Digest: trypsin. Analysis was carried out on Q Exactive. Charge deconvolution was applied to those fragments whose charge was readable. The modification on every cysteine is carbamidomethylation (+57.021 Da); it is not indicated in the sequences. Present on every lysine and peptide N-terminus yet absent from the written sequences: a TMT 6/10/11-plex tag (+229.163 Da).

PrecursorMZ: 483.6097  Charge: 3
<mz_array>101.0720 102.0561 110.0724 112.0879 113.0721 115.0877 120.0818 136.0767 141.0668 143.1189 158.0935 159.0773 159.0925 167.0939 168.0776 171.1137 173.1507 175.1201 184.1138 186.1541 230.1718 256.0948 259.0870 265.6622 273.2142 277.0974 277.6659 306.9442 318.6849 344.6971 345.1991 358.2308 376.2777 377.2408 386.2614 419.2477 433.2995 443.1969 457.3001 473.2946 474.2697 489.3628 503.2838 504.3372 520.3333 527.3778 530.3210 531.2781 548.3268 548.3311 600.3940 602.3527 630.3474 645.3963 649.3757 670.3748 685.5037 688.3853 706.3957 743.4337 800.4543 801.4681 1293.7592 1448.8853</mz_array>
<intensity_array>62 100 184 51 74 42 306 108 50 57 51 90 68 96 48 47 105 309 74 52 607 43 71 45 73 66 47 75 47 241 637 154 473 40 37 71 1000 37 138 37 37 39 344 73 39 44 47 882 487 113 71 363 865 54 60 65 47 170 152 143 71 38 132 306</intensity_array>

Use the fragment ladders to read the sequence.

Precursor m/z 483.6097, charge 3+, neutral mass 1447.807 Da.

y series, read from the C-terminus, starting from water plus a proton (19.018):
y1 376.2777: +357.2599 = K(+229.16)
y2 433.2995: +57.0218 = G
y3 548.3268: +115.0273 = a gap consistent with D
y4 649.3757: +101.0489 = T
y5 706.3957: +57.0200 = G
MH+ exceeds the last y ion by 742.42, corresponding to a stretch that the mass alone does not identify

b ions: N-terminus first, starting mass one proton (1.007):
b1 345.1991: +344.1918 = D with the terminal +229.16
b2 531.2781: +186.0790 = W
b3 630.3474: +99.0693 = V
b4 743.4337: +113.0863 = L/I
b5 800.4543: +57.0206 = G

These singly charged ions give only part of the sequence: DWVLGT<115.0273>GK. L stands for leucine or isoleucine, which have the same mass.

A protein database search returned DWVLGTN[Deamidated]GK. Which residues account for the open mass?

Gap 115.0273 -> N[Deamidated] (115.027)
Peptide mass: 1447.808 Da (calculated).

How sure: 99%
Identified fragments: y2 (433.30); b2 (531.28); b3 (630.35); b1 (345.20); intact tag (230.17); y3 (548.33); y1 (376.28); a3 (602.35); a2 (503.28); y5-18^2 (344.70); y5-18 (688.39); y5 (706.40); b4 (743.43); internal GT (159.08); b5 (800.45); imm. W (159.09); y4 (649.38); internal LG-28 (143.12); internal GT-18 (141.07); internal LG (171.11); y6-18 (801.47)